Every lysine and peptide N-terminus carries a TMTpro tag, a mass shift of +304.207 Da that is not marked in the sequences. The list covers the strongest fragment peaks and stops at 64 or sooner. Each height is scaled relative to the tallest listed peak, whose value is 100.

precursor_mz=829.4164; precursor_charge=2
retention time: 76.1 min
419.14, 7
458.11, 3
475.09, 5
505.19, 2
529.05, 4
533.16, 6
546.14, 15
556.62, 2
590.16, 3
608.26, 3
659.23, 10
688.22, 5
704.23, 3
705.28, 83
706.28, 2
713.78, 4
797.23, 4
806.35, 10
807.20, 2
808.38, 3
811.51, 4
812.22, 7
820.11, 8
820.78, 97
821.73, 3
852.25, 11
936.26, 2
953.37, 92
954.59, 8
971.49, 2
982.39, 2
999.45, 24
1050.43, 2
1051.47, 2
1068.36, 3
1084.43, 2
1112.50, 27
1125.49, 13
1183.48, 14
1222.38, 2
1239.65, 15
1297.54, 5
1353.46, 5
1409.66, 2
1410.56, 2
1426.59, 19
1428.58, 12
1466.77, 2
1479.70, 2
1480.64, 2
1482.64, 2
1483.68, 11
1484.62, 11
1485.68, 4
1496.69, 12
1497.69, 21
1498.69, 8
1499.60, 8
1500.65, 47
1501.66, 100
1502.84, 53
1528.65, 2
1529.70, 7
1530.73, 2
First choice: NNGDFFIANEGR (high, 99%)
Formula: C66[13C]7H109N19[15N]2O23
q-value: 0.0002
Organism: Homo sapiens
Precursor neutral mass: 1656.818 Da
Assigned peaks: b(1) at 419.14, y(4)-NH3 at 458.11, y(4) at 475.09, a(2) at 505.19, b(2) at 533.16, y(5) at 546.14, b(3) at 590.16, y(6) at 659.23, b(4)-NH3 at 688.22, b(4) at 705.28, b(4) 13C at 706.28, y(7) at 806.35, y(7) 13C at 807.20, prec-H2O++ at 820.78, b(5) at 852.25, y(8) at 953.37, a(6) at 971.49, b(6)-NH3 at 982.39, b(6) at 999.45, y(9)-H2O at 1050.43, y(9) at 1068.36, a(7) at 1084.43, b(7) at 1112.50, y(10) at 1125.49, b(8) at 1183.48, y(11) at 1239.65, b(9) at 1297.54, b(10)-NH3 at 1409.66, b(10)-NH3 13C at 1410.56, b(10) at 1426.59, b(11)-NH3 at 1466.77, b(11) at 1483.68, b(11) 13C at 1484.62

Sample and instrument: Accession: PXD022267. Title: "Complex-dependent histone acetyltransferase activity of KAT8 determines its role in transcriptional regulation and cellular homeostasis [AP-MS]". Species sampled: Homo sapiens. Sample conditions: strain: THP-1; material: cells, anti-FLAG immunoprecipitate; treatment: anti-FLAG pull-down; mixed bait: parental, FLAG-KANSL2, FLAG-KANSL3, FLAG-KAT8. Protease used: trypsin. MS/MS on Orbitrap Fusion Lumos, fragmentation by CID. Fragments were measured at unit resolution, so match them within 0.5 m/z.